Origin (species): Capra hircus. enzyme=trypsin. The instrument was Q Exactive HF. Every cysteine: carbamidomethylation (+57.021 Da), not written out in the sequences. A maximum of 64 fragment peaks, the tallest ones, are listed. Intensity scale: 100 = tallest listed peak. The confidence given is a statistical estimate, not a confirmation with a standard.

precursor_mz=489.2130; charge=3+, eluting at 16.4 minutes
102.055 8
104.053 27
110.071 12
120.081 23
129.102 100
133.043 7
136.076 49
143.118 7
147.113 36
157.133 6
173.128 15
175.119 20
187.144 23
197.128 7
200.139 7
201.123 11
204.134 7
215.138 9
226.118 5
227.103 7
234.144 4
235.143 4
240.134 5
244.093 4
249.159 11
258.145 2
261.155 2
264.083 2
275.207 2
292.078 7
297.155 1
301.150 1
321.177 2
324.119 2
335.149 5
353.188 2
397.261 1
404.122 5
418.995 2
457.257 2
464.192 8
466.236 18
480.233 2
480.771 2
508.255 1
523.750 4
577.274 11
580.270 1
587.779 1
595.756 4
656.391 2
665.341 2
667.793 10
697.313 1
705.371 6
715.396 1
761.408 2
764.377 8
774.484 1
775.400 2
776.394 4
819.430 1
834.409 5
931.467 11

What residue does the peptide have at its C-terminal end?
That is arginine (R).

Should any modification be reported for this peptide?
No modification to report.

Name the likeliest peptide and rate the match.
MCQDPEKIECR, probability 99%

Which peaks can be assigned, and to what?
imm(M) at 104.053; y1 at 175.119; y7 2+ at 466.236; y4 at 577.274; y7 at 931.467; y10 2+ at 667.793; imm(E) at 102.055; y3 at 464.192; imm(C(cam)) at 133.043; b2 at 292.078; y5 at 705.371; y2 at 335.149; y6 at 834.409; internal-CQD at 404.122; y8 2+ at 523.750; a2 at 264.083; y5 2+ at 353.188; y9 2+ at 587.779

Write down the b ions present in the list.
b2.